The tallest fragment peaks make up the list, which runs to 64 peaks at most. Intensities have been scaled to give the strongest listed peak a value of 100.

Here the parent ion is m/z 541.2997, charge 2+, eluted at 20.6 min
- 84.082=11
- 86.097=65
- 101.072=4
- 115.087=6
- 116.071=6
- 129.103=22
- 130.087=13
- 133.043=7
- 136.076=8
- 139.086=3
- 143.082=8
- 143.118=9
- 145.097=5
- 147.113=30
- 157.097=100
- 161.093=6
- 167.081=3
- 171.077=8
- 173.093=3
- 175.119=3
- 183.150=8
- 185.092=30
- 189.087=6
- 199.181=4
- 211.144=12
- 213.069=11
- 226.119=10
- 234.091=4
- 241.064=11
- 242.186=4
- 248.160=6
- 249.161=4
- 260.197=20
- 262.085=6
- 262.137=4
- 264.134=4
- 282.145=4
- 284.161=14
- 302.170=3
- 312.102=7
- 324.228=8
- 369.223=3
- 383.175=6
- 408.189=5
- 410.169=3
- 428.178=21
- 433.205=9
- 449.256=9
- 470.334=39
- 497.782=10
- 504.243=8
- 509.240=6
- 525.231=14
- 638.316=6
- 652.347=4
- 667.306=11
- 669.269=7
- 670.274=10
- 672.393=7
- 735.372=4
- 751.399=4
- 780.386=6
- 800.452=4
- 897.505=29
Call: SPPQSDPILK
Probability correct: 99%
Next best: n/a
Modified residues: none
Elemental formula: C48H80N12O16
Error: +3.1 ppm
Share of listed intensity explained: 67%
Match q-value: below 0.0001
Source protein: VOC domain-containing protein (CALB2, A0ABI8ANG1)
Organism: Felis catus
Residues whose order the peaks leave open: S5-D6, P7-I8
Matched peaks:
ion	m/z
immonium K-NH3	84.082
immonium L/I	86.097
immonium Q	101.072
y_1-H2O	129.103
y_1-NH3	130.087
y_1	147.113
a_2	157.097
b_2-H2O	167.081
PI-CO internal	183.150
b_2	185.092
PI internal	211.144
PQ internal	226.119
y_2-H2O	242.186
y_2	260.197
b_3-H2O	264.134
b_3	282.145
PIL internal	324.228
PQSD internal	428.178
y_8²⁺	449.256
y_4	470.334
y_9²⁺	497.782
PPQSD internal	525.231
PQSDPI internal	638.316
y_6	672.393
y_7	800.452
y_8	897.505

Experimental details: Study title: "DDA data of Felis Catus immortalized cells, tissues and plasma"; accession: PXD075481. Species of origin: Felis catus. Sample details: material: brain tissue; health: healthy. The protein sample was treated with trypsin for digestion. The measurements used Q Exactive HF as the mass spectrometer and HCD for fragmentation.